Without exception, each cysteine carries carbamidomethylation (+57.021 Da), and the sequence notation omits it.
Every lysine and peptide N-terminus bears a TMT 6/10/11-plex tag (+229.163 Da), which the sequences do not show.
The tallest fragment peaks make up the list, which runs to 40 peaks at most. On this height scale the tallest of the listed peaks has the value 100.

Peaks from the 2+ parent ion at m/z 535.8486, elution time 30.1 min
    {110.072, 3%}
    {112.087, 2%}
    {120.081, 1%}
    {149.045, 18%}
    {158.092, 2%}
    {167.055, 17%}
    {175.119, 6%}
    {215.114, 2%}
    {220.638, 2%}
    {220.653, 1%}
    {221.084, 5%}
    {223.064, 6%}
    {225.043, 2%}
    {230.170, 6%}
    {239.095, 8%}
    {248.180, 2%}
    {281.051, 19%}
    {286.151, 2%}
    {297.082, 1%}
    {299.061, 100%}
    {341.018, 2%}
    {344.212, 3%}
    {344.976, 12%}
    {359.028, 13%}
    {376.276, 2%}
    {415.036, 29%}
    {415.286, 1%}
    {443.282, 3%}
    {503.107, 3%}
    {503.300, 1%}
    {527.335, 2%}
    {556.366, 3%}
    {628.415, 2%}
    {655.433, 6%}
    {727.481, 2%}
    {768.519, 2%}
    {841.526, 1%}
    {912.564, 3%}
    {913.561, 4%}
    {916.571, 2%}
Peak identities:
112.087	R-17 immonium
158.092	y1-17
175.119	y1
215.114	y2-17
230.170	intact tag
286.151	y3-17
344.212	b1
415.286	a2
443.282	b2
527.335	parent-17^2
556.366	b3
628.415	y6
655.433	b4
727.481	y7
768.519	b5
Likeliest peptide: NVIVIAGR 90%
Modified residues: only the fixed ones; Chemical formula: C45[13C]4H88N13[15N]O12; Calculated mass: 1069.6811 Da; Error: +1.5 ppm; Explained intensity: 15%; Backbone bonds with an ion: 6 of 7; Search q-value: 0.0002; Residues the ladder does not order: A6-G7

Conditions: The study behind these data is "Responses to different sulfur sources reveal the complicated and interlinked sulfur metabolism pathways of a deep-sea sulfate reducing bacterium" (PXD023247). The material is from Oceanidesulfovibrio marinus. The protease here was trypsin. Data were collected with HCD fragmentation on Q Exactive Plus.